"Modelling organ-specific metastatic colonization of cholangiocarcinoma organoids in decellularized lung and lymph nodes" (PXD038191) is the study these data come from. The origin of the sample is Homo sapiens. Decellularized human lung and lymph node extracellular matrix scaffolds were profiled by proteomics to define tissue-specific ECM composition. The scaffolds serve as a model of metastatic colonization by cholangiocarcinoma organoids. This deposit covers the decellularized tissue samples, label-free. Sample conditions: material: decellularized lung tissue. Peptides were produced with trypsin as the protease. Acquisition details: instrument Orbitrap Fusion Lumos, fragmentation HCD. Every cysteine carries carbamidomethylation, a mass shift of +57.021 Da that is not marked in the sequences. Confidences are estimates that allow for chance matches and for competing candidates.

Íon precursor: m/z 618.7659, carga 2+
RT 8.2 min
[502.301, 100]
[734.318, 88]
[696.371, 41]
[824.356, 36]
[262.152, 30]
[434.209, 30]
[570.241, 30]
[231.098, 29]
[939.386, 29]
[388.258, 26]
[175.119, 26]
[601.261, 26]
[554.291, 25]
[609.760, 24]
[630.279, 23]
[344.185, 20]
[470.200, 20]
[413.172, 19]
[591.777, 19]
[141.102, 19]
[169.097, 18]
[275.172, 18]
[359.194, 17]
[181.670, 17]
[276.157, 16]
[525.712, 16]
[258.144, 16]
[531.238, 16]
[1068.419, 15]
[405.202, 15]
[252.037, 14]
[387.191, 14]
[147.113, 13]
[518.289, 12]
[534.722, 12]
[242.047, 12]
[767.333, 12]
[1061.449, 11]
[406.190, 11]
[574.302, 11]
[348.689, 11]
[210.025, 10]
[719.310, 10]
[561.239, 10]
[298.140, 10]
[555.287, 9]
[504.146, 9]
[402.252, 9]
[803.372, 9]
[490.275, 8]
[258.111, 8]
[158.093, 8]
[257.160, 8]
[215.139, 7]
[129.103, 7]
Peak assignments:
141.102 → a2
158.093 → y1-NH3
169.097 → b2
175.119 → y1
298.140 → b3
406.190 → y3
413.172 → b4
470.200 → y8^2
525.712 → y9-H2O^2
534.722 → y9^2
561.239 → y10-H2O^2
570.241 → y10^2
609.760 → p-H2O^2
630.279 → y5
767.333 → y6
824.356 → y7
939.386 → y8
1068.419 → y9
Likeliest peptide: PAEDGHSHACR (confident)
Modified residues: only the fixed ones
Molecular formula: C48H73N19O18S
Share of listed intensity explained: 31%
Bond coverage: 8 of 10
From protein: Laminin subunit beta-2 (LAMB2, P55268)
Residues: 335-345
Organism: Homo sapiens
Measured neutral mass: 1235.517 Da
Stretches of unproven order: S7-H8, A9-C10